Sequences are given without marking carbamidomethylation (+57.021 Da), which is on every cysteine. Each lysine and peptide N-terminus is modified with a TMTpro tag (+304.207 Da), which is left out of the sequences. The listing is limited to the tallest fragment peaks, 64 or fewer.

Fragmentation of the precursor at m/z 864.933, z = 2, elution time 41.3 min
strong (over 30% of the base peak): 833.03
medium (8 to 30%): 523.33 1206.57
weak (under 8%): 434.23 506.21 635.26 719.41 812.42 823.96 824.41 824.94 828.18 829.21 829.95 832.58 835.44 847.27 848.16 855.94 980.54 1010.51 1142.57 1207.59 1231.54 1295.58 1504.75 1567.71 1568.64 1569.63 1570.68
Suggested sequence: EGEENM[+15.9949]PVPPPGR 90%
Mods: oxidation on M6
Formula: C67[13C]7H118N18[15N]2O25S
Calculated mass: 1727.8473 Da
Cleavages seen: 2 of 12
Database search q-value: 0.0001
Source protein: Cupin type-2 domain-containing protein (KY5_0703, A0A291Q1W4)
Location: 133-145
Organism: Streptomyces formicae
Neutral mass: 1727.851 Da
Order not shown by the fragments: G2-V8, P9-R13
Labelled peaks:
434.23  b1
523.33  y5
1206.57  b8
1207.59  b8 M+1
1295.58  y12

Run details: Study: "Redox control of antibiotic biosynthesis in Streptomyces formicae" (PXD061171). The sample originates from Streptomyces formicae. Experimental condition: material: whole-cell biomass; medium: SFM agar; time: 5 days growth. Protease for the digest: trypsin. Instrument used: Orbitrap Eclipse. Fragmentation used: CID. Expect fragment mass errors of up to 0.5 m/z.